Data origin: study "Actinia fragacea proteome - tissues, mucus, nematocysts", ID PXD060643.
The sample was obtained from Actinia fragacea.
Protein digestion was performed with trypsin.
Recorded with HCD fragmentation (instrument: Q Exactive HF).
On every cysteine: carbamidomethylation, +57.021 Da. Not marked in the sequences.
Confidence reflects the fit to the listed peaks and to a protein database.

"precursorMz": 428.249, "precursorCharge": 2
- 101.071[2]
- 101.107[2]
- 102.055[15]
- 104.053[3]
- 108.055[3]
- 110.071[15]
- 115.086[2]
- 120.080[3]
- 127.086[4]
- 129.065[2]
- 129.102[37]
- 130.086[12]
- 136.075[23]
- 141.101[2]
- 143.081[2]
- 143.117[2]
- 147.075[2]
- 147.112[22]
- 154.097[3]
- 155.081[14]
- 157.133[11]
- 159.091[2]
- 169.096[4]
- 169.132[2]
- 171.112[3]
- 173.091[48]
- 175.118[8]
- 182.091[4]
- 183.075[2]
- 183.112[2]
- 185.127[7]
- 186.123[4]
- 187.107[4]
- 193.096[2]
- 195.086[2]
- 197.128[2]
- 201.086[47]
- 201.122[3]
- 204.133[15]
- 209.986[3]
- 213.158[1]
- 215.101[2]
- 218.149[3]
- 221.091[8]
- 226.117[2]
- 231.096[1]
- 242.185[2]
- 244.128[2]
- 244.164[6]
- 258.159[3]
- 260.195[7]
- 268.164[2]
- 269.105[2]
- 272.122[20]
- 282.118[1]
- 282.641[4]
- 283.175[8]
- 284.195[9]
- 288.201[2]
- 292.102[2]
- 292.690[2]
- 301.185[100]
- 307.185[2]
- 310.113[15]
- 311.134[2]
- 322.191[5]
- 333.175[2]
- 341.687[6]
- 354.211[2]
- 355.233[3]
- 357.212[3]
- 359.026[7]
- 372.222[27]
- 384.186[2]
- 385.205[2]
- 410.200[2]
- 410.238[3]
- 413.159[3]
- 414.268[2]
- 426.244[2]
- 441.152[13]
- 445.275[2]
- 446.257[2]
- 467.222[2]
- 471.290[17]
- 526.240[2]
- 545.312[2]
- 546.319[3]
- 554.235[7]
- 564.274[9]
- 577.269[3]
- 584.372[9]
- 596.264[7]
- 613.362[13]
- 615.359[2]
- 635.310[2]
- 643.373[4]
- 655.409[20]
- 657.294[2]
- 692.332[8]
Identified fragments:
y1 147.11
y2 204.13
y3 301.19
y4 372.22
y5 471.29
y6 584.37
y6++ 292.69
y7 655.41
b2 201.09
b3 272.12
b4 385.21
y1-H2O 129.10
y1-NH3 130.09
y2-H2O 186.12
y2-NH3 187.11
y3-H2O 283.18
y4-H2O 354.21
b2-H2O 183.08
a2 173.09
a3 244.13
a4 357.21
internal PG-CO 127.09
internal AP-CO 141.10
internal VA-CO 143.12
internal PG 155.08
internal AI-CO 157.13
internal AP 169.10
internal VA 171.11
internal AI 185.13
internal IV 213.16
internal APG 226.12
internal VAP 268.16
internal AIV 284.20
internal AIVA 355.23
imm K 101.11
imm E 102.06
Best candidate: AEAIVAPGK
Reliability: high, 99%
Modified residues: none
Calculated monoisotopic mass: 854.4862 Da
Backbone bonds with an ion: 7 of 8
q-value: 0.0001
From protein: Fructose-bisphosphate aldolase (LOC116288771, A0A6P8H7K2)
Location: 17-25
Order taken from the database: A1-E2